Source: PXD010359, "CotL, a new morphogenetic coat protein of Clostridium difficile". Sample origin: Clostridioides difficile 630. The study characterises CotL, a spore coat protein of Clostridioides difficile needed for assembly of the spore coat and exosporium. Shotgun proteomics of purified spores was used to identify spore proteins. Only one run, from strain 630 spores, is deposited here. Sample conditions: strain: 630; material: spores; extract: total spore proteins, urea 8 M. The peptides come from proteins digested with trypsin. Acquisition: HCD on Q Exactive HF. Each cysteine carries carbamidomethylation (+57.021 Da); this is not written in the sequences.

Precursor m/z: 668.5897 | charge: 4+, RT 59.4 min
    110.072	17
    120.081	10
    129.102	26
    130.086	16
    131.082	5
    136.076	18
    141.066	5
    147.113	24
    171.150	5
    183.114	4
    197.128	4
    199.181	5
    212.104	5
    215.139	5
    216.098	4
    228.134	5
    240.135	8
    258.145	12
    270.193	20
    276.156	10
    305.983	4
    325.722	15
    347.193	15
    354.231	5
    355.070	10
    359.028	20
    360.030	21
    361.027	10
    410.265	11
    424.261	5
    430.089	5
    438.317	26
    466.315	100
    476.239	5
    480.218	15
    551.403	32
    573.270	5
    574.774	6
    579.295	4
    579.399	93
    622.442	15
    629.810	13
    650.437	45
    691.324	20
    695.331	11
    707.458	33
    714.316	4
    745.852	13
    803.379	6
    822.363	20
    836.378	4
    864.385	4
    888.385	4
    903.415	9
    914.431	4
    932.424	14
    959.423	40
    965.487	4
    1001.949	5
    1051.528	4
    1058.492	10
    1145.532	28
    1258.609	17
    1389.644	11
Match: RIPVIAGTGSNNTMLSVHMSQEAEK isolated at M+1 [very likely]
Modified residues: none
Theoretical neutral mass: 2669.3265 Da
Explained intensity: 77%
From protein: 4-hydroxy-tetrahydrodipicolinate synthase (dapA2, Q17ZW8)
Protein positions: 71-95
Measured neutral mass: 2670.330 Da (M+1 peak)
Stretches of unproven order: R1-I2, P3-V4, T8-G9, S10-N12, S20-Q21
Peak labels: 110.07 = imm. H, 129.10 = y1-H2O, 130.09 = y1-NH3, 147.11 = y1, 197.13 = int PV, 216.10 = int NT, 258.15 = y2-H2O, 270.19 = b2, 276.16 = y2, 325.72 = b6++, 347.19 = y3, 354.23 = b7++, 424.26 = b9-H2O++, 438.32 = a4, 466.32 = b4, 476.24 = y4, 480.22 = y8++, 551.40 = a5, 573.27 = y10++, 579.40 = b5, 622.44 = a6, 629.81 = y11++, 650.44 = b6, 691.32 = y6, 695.33 = y12++, 707.46 = b7, 745.85 = y13++, 822.36 = y7, 903.42 = y16++, 959.42 = y8, 1001.95 = y19-H2O++, 1058.49 = y9, 1145.53 = y10, 1258.61 = y11, 1389.64 = y12